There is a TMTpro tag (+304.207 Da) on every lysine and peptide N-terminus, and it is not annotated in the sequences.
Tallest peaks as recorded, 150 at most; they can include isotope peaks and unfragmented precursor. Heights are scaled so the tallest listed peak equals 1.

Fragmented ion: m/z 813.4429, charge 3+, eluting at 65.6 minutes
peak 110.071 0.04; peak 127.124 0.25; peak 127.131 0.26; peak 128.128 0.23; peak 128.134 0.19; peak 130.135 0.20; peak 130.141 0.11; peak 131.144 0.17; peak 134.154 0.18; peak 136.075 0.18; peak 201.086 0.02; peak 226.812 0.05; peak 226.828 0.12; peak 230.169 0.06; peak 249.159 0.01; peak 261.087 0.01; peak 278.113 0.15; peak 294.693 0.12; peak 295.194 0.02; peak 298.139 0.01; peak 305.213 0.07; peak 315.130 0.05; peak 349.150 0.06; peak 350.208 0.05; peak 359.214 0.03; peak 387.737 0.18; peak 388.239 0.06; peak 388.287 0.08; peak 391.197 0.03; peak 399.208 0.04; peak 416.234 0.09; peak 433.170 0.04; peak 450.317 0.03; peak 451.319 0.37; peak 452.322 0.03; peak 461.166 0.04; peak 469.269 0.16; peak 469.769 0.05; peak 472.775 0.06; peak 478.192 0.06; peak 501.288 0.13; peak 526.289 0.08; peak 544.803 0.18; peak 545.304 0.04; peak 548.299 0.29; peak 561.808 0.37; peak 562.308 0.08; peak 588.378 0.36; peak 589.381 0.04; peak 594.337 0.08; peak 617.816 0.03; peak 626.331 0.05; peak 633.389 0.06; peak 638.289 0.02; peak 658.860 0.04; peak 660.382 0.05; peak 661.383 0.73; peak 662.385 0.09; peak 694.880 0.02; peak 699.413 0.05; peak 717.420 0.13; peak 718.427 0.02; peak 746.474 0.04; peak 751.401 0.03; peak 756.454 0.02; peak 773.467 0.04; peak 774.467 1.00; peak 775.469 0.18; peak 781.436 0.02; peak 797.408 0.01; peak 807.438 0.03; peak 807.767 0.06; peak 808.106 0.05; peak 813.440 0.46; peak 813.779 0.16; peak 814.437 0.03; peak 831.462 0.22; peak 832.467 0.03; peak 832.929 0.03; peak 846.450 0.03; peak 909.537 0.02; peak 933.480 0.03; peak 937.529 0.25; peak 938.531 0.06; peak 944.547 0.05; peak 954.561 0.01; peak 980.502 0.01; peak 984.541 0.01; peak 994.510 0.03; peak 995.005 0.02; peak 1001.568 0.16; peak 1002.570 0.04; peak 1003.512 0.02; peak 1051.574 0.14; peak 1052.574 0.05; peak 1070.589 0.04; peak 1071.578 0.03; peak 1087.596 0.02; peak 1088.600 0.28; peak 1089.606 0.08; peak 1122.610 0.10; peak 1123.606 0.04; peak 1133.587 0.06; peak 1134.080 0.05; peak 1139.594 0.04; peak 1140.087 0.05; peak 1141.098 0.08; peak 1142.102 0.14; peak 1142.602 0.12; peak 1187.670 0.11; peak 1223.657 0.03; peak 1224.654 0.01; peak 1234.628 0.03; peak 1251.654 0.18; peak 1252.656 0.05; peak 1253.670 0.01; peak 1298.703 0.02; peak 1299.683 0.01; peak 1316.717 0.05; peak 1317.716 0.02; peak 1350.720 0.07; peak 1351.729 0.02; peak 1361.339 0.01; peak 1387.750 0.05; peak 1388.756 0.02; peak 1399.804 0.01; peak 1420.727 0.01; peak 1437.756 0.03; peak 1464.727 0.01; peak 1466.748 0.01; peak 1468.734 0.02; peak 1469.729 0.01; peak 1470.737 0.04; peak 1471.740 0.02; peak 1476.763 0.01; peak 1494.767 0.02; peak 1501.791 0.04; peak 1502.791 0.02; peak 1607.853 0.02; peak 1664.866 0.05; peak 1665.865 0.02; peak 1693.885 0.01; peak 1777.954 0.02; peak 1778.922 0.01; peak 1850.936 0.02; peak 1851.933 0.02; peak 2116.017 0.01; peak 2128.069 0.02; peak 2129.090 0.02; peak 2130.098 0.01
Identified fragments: 451.32: y1; 588.38: y2; 294.69: y2²⁺; 717.42: y3; 359.21: y3²⁺; 831.46: y4; 416.23: y4²⁺; 944.55: y5; 472.78: y5²⁺; 1001.57: y6; 501.29: y6²⁺; 1088.60: y7; 544.80: y7²⁺; 1187.67: y8; 594.34: y8²⁺; 1316.72: y9; 658.86: y9²⁺; 1387.75: y10; 1501.79: y11; 751.40: y11²⁺; 1664.87: y12; 832.93: y12²⁺; 548.30: b3; 661.38: b4; 774.47: b5; 937.53: b6; 1051.57: b7; 1122.61: b8; 1251.65: b9; 1350.72: b10; 1437.76: b11; 1494.77: b12; 1607.85: b13; 1850.94: b15; 994.51: b16²⁺; 699.41: y3-H2O; 350.21: y3-H2O²⁺; 984.54: y6-NH3; 1070.59: y7-H2O; 1071.58: y7-NH3; 1298.70: y9-H2O; 1299.68: y9-NH3; 756.45: b5-H2O; 1234.63: b9-NH3; 1420.73: b11-NH3; 1476.76: b12-H2O; 633.39: a4; 746.47: a5; 909.54: a6; 1223.66: a9; 807.44: p-H2O³⁺; 807.77: p-NH3³⁺; 813.44: p³⁺; 201.09: internal AE; 278.11: internal YN; 315.13: internal NAE; 349.15: internal YNA; 391.20: internal IYN; 478.19: internal YNAE; 110.07: imm H; 136.08: imm Y; 305.21: whole tag; 127.12: reporter ion; 127.13: reporter ion; 128.13: reporter ion; 128.13: reporter ion; 130.14: reporter ion; 130.14: reporter ion; 131.14: reporter ion; 134.15: reporter ion; 295.19: y2²⁺ iso1; 452.32: y1 iso1; 545.30: y7²⁺ iso1; 589.38: y2 iso1; 662.39: b4 iso1; 718.43: y3 iso1; 775.47: b5 iso1; 808.11: p-NH3³⁺ iso1; 813.78: p³⁺ iso1; 832.47: y4 iso1; 938.53: b6 iso1; 995.01: b16²⁺ iso1; 1002.57: y6 iso1; 1052.57: b7 iso1; 1089.61: y7 iso1; 1123.61: b8 iso1; 1224.65: a9 iso1; 1252.66: b9 iso1; 1253.67: b9 iso2; 1317.72: y9 iso1; 1351.73: b10 iso1; 1388.76: y10 iso1; 1502.79: y11 iso1; 1665.87: y12 iso1; 1851.93: b15 iso1
Interpretation: GGEIIYNAEVSGLNEHK
How sure: 0.99
Modified residues: only the fixed ones; Calculated monoisotopic mass: 2437.3098 Da; Precursor error: -1.2 ppm; Matched intensity: 79%; Cleavages seen: 14 of 16; Measured neutral mass: 2437.307 Da

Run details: The proteins underwent trypsin digestion. Spectrometer: Orbitrap Fusion Lumos.